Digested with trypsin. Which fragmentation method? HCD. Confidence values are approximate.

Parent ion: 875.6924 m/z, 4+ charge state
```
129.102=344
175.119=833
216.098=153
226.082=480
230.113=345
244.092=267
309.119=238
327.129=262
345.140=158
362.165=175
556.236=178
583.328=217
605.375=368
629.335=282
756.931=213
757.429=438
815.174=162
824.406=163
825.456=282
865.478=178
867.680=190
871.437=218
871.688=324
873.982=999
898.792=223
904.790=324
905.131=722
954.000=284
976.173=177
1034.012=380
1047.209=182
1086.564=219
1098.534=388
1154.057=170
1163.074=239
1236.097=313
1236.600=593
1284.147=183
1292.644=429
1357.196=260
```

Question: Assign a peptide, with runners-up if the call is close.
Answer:
- ENTQTTIKLFQEC(+57.02)C(+57.02)PHSTDRVVLIGGKPDR (prob. 99%)

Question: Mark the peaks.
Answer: y1 (175.12); a2 (216.10); b2-H2O (226.08); internal TQ (230.11); b2 (244.09); b3-H2O (327.13); b3 (345.14); b5-H2O (556.24); y11^2 (605.38); y6 (629.34); y14^2 (756.93); y21^3 (824.41); y15^2 (825.46); parent-NH3^4 (871.44); parent-NH3^4 13C (871.69); y16^2 (873.98); y23^3 (904.79); y23^3 13C (905.13); y17^2 (954.00); y25^3 (976.17); y18^2 (1034.01); y19^2 (1098.53); y20-NH3^2 (1154.06); y21^2 (1236.10); y21^2 13C (1236.60); y22^2 (1292.64)

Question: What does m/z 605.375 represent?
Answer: m/z 605.375 represents y11^2, namely the last 11 residues (RVVLIGGKPDR), charge 2+.

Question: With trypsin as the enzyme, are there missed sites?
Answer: Missed cleavages: 2; C-terminal to K8 and R20.